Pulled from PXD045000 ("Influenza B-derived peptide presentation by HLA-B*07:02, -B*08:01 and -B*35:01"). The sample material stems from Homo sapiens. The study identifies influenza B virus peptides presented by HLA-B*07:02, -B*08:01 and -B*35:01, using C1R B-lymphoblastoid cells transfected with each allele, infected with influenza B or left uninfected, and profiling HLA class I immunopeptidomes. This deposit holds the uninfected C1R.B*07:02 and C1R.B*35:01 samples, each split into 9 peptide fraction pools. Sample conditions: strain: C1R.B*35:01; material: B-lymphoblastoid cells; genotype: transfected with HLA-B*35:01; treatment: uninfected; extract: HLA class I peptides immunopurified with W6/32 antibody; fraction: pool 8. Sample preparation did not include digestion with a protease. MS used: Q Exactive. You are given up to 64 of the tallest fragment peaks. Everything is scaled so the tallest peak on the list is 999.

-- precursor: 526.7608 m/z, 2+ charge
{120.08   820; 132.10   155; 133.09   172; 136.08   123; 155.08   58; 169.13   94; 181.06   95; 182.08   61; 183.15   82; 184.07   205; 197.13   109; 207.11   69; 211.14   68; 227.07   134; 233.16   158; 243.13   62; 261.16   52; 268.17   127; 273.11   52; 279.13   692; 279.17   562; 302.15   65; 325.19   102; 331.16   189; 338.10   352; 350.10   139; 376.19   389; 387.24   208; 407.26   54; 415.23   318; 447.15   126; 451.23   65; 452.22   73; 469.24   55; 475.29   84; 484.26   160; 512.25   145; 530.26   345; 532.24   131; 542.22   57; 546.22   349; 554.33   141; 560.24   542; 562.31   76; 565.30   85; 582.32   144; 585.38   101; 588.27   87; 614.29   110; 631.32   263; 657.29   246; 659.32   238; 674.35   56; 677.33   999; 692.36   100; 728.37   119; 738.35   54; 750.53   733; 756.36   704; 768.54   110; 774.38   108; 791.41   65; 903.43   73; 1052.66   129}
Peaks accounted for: 182.08 (y1); 279.13 (y2); 376.19 (y3); 302.15 (b3); 415.23 (b4); 562.31 (b5); 677.33 (b6); 774.38 (b7); 659.32 (b6-H2O); 387.24 (a4); 268.17 (int. PGL); 530.26 (int. PGLFD); 136.08 (immonium Y)
Suggested sequence: FPGLFDPPY 99%
Calculated mass: 1051.5015 Da | Intensity explained: 30% | Bond coverage: 6 of 8 | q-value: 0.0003 | Protein: Sterol regulatory element-binding protein 1 (SREBF1, P36956) | Taxon: Homo sapiens | Measured neutral mass: 1051.507 Da